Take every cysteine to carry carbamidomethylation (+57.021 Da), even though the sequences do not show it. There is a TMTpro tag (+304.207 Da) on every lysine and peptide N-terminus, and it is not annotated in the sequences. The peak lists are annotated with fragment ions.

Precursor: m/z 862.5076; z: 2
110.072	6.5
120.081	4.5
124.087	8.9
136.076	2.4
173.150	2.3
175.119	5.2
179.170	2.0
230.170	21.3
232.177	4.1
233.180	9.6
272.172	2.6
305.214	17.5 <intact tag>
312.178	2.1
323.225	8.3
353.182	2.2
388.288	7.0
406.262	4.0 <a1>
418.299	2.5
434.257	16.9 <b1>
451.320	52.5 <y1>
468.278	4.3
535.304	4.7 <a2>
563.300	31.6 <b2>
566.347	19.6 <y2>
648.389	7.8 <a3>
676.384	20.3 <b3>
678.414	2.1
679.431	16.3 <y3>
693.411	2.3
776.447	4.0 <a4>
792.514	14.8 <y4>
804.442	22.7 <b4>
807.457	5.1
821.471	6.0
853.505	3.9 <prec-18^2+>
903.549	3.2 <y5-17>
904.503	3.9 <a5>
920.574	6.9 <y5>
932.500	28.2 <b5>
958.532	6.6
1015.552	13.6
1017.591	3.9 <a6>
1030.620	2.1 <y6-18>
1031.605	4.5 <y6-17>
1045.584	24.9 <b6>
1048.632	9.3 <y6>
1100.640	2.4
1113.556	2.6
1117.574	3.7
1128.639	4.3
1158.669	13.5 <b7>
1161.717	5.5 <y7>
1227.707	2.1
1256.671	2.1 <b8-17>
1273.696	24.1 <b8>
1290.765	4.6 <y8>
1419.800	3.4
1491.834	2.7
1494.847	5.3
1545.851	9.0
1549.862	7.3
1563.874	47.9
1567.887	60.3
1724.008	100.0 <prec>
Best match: EEIQQLLDK
Probability correct: 0.99
Lower-ranked matches: -
Molecular formula: C64[13C]14H132N14[15N]4O24
Theoretical neutral mass: 1723.0013 Da
Precursor mass error: -0.4 ppm
Source protein: Nesprin-1 isoform X2 (SYNE1, A0A9F5IQ97)
Taxon: Python bivittatus
Precursor neutral mass: 1723.001 Da
Stretches of unproven order: none

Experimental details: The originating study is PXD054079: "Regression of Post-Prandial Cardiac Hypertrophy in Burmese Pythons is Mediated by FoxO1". Organism: Python bivittatus. Conditions of this sample: material: heart ventricle tissue; mixed: pooled feeding timepoints (TMT multiplex). Proteins were proteolysed with trypsin. The measurements were made on Q Exactive HF-X. Charge deconvolution was applied to those fragments whose charge was readable.